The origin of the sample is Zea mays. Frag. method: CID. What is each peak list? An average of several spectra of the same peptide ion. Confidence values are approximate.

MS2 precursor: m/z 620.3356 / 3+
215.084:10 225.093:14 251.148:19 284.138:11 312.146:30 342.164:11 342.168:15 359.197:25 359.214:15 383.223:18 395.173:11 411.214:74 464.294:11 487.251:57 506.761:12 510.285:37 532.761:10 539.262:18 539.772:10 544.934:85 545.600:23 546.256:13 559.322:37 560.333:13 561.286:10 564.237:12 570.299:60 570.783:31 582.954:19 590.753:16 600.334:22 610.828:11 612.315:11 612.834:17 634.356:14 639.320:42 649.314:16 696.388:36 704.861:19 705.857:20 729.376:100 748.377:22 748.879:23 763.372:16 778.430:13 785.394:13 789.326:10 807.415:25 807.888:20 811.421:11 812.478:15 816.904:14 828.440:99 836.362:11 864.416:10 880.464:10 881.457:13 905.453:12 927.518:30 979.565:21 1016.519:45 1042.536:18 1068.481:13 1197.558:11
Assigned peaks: 559.322 (y4) | 696.388 (y5) | 881.457 (y7) | 704.861 (y12^2) | 748.377 (y13^2) | 816.904 (y14^2) | 544.934 (y14^3) | 778.430 (b7) | 807.415 (y6-NH3) | 864.416 (y7-NH3) | 532.761 (y9-NH3^2) | 639.320 (y11-H2O^2) | 807.888 (y14-H2O^2) | 560.333 (y4 M+1) | 748.879 (y13^2 M+1)
Possible peptides:
1. ILHSLVDAEGQHWVVR, 90%
Modifications: none
Chemical formula: C84H131N25O23